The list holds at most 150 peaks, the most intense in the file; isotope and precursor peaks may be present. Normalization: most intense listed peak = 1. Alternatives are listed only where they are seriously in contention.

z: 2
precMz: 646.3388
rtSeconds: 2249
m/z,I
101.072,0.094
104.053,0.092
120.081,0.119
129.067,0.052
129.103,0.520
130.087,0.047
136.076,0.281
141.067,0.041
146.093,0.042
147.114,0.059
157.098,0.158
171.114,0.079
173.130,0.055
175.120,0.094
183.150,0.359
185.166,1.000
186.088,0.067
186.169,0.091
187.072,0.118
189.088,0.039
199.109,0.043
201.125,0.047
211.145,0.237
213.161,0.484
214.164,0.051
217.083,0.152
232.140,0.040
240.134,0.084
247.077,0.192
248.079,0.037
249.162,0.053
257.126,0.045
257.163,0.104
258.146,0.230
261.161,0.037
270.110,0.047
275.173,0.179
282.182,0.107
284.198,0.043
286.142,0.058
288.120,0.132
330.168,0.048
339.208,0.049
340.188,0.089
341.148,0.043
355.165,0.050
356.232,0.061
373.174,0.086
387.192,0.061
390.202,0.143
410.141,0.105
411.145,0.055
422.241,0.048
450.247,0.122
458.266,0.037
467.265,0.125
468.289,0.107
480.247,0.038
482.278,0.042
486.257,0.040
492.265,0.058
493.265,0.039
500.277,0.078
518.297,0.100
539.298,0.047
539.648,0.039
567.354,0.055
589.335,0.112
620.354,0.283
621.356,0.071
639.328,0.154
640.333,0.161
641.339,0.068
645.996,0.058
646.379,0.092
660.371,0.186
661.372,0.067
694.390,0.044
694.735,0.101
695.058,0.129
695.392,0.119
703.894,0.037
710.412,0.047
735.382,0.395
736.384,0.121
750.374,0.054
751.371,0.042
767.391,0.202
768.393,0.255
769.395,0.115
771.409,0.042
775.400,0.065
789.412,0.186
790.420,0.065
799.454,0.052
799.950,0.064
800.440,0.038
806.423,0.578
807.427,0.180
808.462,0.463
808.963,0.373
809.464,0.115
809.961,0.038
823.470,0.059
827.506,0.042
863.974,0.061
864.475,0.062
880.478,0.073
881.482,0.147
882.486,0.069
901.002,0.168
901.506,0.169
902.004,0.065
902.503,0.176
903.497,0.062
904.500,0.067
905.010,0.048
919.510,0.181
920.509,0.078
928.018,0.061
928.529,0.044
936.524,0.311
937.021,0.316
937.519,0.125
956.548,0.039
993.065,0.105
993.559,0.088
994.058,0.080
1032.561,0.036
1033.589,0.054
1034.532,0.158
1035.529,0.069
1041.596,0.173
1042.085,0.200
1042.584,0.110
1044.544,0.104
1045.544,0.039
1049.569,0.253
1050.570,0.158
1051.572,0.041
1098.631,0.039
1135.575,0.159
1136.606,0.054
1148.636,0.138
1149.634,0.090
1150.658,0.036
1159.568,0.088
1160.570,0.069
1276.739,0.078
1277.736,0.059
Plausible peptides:
1. GVTDLADGLFAGR, high
Mass error: +4.8 ppm | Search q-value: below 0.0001 | Source protein: Phosphohydrolase (C3Y92_13850, A0A4P6HNB1) | Location: 185-197 | Order taken from the database: G1-V2, G8-L9, F10-A11
Explained peaks: 120.081: F immonium, 129.103: a2, 157.098: b2, 175.120: y1, 232.140: y2, 240.134: b3-H2O, 258.146: b3, 286.142: internal DGL, 330.168: internal TDL, 355.165: b4-H2O, 373.174: b4, 450.247: y4, 458.266: a5, 486.257: b5, 620.354: y6, 621.356: y6 13C, 735.382: y7, 736.384: y7 13C, 806.423: y8, 807.427: y8 13C, 919.510: y9, 920.509: y9 13C, 1034.532: y10, 1035.529: y10 13C, 1135.575: y11
Probably co-isolated: MDYLQFSVMR (2+), giving 247.077: b2, 410.141: b3, 492.265: y4, 639.328: y5, 767.391: y6, 880.478: y7

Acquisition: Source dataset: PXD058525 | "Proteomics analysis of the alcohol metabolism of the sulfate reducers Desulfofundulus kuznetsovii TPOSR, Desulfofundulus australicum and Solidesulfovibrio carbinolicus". Experimental condition: material: cells; genotype: wild type; treatment: electron donor: methanol; dose: 20 mM; medium: sulfate basal medium with cobalt and vitamin B12; time: mid-exponential phase. The sample was digested using trypsin. The peptide ions were fragmented by HCD; the mass spectrometer was Orbitrap Exploris 480.